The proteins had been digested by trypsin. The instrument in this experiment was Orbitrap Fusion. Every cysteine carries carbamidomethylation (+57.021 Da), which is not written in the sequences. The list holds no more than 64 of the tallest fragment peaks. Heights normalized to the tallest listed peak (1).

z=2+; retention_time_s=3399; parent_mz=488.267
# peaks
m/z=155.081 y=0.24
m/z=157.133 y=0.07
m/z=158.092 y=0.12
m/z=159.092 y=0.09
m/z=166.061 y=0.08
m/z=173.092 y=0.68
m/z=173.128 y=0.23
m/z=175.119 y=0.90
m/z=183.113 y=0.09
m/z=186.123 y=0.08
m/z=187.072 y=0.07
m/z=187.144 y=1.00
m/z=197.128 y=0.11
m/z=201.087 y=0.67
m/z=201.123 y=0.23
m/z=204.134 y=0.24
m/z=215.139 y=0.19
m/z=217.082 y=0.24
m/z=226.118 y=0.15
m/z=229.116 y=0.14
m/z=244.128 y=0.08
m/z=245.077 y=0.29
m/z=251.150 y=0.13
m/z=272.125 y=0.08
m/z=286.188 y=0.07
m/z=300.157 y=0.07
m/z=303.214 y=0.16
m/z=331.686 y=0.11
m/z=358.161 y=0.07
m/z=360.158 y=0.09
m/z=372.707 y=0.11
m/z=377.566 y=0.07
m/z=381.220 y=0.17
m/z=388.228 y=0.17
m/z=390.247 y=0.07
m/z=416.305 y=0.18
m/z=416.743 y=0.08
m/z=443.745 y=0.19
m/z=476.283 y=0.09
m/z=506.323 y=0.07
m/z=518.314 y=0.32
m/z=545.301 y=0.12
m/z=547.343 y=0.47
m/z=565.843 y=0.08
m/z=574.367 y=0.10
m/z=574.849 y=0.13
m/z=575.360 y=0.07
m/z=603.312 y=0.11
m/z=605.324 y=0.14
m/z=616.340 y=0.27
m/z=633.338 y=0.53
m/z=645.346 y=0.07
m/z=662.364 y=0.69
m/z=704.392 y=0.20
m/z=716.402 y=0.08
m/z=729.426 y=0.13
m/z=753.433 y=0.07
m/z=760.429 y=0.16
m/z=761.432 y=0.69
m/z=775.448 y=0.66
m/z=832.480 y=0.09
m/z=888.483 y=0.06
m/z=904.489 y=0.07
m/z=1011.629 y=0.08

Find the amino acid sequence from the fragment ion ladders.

The precursor ion at m/z 488.267 carries charge 2+, so its neutral mass is 974.519 Da.

From a start of water plus a proton (19.018), the y ions read from the C-terminal end:
y1 175.119: +156.101 = R
y2 303.214: +128.095 = K
y4 547.343: +244.129 = maybe F + P, or L/I + M; order not shown
y5 662.364: +115.021 = D
y6 775.448: +113.084 = L/I
y7 904.489: +129.041 = E
Interval from the last y ion to the full peptide (MH+): 71.04 = A

Combined: AELD<244.129>KR. These steps give only the mass of each gap. L stands for leucine or isoleucine, which have the same mass.

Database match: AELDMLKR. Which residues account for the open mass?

- ML: calculated 244.125, observed 244.129
Calculated mass 974.522 Da; observed 974.519 Da.

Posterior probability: 0.99
Assigned peaks:
y1-NH3+: 158.092
a2+: 173.092
y1+: 175.119
b2+: 201.087
y2-NH3+: 286.188
y2+: 303.214
y5++: 331.686
internal-ELD: 358.161
internal-LDM: 360.158
y6++: 388.228
y7-H2O++: 443.745
y4+: 547.343
y5+: 662.364
y6+: 775.448
y7+: 904.489